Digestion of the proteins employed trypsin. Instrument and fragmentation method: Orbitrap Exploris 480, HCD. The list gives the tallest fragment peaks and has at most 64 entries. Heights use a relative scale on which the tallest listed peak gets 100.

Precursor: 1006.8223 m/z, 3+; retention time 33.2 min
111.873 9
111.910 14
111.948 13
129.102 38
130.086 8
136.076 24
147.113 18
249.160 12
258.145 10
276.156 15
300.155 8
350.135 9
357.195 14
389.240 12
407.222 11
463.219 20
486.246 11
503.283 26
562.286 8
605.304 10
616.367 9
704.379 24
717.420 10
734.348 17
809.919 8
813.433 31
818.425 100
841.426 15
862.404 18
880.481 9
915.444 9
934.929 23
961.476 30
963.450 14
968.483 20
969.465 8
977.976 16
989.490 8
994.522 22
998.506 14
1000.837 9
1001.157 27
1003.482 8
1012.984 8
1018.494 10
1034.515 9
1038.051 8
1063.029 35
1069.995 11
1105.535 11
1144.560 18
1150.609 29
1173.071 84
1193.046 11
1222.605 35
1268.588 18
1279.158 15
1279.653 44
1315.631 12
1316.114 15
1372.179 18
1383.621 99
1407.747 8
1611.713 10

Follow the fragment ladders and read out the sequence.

A precursor at m/z 1006.8223 with charge 3+ means a neutral mass of 3017.445 Da.

The y series is read from the C-terminus and starts from water plus a proton (19.018):
y1 147.113: +128.095 = K
y2 276.156: +129.043 = E
y3 389.240: +113.084 = L/I
y4 503.283: +114.043 = N
y5 616.367: +113.084 = L/I
y6 717.420: +101.053 = T
y7 880.481: +163.061 = Y
y8 994.522: +114.041 = N
y? 1150.609: +156.087 = a gap that fits R, or G + V (order open)
y? 1279.653: +129.044 = E
y? 1407.747: +128.094 = K
The last y ion falls 1610.71 short of MH+, which corresponds to a gap, not read here

b ions read from the N-terminal end; the starting point is a proton (1.007):
b? 605.304: +604.297 = a gap, not read here
b? 734.348: +129.044 = E
b? 862.404: +128.056 = Q
b? 961.476: +99.072 = V
b? 1018.494: +57.018 = G
b? 1105.535: +87.041 = S
b? 1268.588: +163.053 = Y
b? 1383.621: +115.033 = D
b? 1611.713: +228.092 = a gap that fits D + L/I, or E + V, or M + P, or N + N (order open)

These singly charged ions give only part of the sequence: <gap 604.297>EQVGSYD<gap 228.092>KE<gap 156.087>NYTLNLEK. Leu and Ile weigh the same, so both are written L.

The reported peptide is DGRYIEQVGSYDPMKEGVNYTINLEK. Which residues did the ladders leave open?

604.297: DGRYI, 604.297 by calculation
228.092: PM, 228.093 by calculation
156.087: GV, 156.090 by calculation
Peptide mass: 3017.444 Da (calculated).

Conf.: very high, 99%
Fragment annotation: y1-H2O (129.10), y1-NH3 (130.09), imm. Y (136.08), y1 (147.11), y2-H2O (258.15), y2 (276.16), internal-PMK (357.20), y3 (389.24), y4 (503.28), b5 (605.30), y5 (616.37), y12++ (704.38), y6 (717.42), b6 (734.35), y14-NH3++ (809.92), y14++ (818.43), b7 (862.40), y7 (880.48), b16++ (934.93), b8 (961.48), b17++ (963.45), y25+++ (968.48), y8 (994.52), prec-NH3+++ (1001.16), b18++ (1012.98), b9 (1018.49), b19++ (1070.00), b10 (1105.54), y10 (1150.61), b21-H2O++ (1193.05), b11 (1268.59), y11 (1279.65), b12 (1383.62), y12 (1407.75), b14 (1611.71)